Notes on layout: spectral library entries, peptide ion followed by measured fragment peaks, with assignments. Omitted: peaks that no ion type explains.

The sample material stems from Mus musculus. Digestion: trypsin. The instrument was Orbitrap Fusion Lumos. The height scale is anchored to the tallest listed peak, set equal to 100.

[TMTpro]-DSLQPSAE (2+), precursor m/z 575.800
148.060/34 <y1>; 201.086/10 <y2-H2O>; 219.097/19 <y2>; 238.118/27 <int. PSA-H2O>; 256.129/15 <int. PSA>
305.214/34 <cleaved tag>; 306.129/8 <y3>; 339.202/10 <int. LQP>; 403.181/27 <y4>; 420.241/58 <b1>
479.279/9 <a2>; 489.262/21 <b2-H2O>; 507.272/100 <b2>; 592.361/41 <a3>; 602.345/14 <b3-H2O>
620.356/74 <b3>; 720.420/12 <a4>; 748.414/58 <b4>
Conf.: 99%

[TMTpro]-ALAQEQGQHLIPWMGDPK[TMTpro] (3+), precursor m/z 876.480
110.071/55 <imm(H)>; 159.091/8 <imm(W)>; 186.086/4 <int. QG>; 223.154/5 <int. HL-CO>; 240.097/5 <int. QE-H2O>
251.150/6 <int. HL>; 256.144/7 <int. PW-CO>; 258.107/6 <int. QE>; 284.139/10 <int. PW>; 297.119/5 <int. EQG-H2O>
305.213/21 <cleaved tag>; 314.146/4 <int. QGQ>; 315.129/3 <int. EQG>; 348.256/4 <a1>; 376.251/21 <b1>
436.231/3 <int. GQHL>; 451.319/29 <y1>; 489.334/23 <b2>; 548.371/100 <y2>; 560.371/26 <b3>
587.228/5 <int. PWMGD>; 625.331/4 <b9-H2O++>; 625.826/5 <b9-NH3++>; 688.430/31 <b4>; 690.878/10 <b10++>
720.419/7 <y4>; 817.472/23 <b5>; 851.458/5 <y5>; 917.532/3 <a6>; 945.529/15 <b6>
1002.552/16 <b7>; 1102.613/10 <a8>; 1130.609/55 <b8>; 1134.591/17 <y7>; 1239.675/17 <a9>
1267.667/32 <b9>
Conf.: 99%

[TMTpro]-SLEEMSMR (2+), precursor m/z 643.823
158.092/23 <y1-NH3>; 175.119/100 <y1>; 289.132/13 <y2-NH3>; 305.214/70 <cleaved tag>; 306.159/11 <y2>
364.251/10 <a1>; 372.176/10 <int. LEE>; 376.164/17 <y3-NH3>; 392.246/33 <b1>; 393.191/13 <y3>
505.329/24 <b2>; 524.231/44 <y4>; 634.372/45 <b3>; 653.274/47 <y5>; 763.414/57 <b4>
894.453/10 <b5>; 895.399/11 <y7>; 981.486/13 <b6>
Conf.: 99%

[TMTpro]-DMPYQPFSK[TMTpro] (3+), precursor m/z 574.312
120.080/9 <imm(F)>; 136.075/6 <imm(Y)>; 217.133/12 <int. PF-CO>; 233.128/6 <int. PY-CO>; 245.128/4 <int. PF>
261.123/3 <int. PY>; 305.214/18 <cleaved tag>; 389.181/3 <int. PYQ>; 420.241/53 <b1>; 451.319/29 <y1>
523.286/9 <a2>; 538.351/38 <y2>; 551.281/100 <b2>; 648.333/10 <b3>; 651.344/4 <y8++>
685.419/20 <y3>; 764.462/3 <y4-H2O>; 782.472/35 <y4>; 783.401/14 <a4>; 811.396/21 <b4>
893.504/3 <y5-NH3>; 911.459/4 <a5>; 939.454/8 <b5>
Conf.: 99%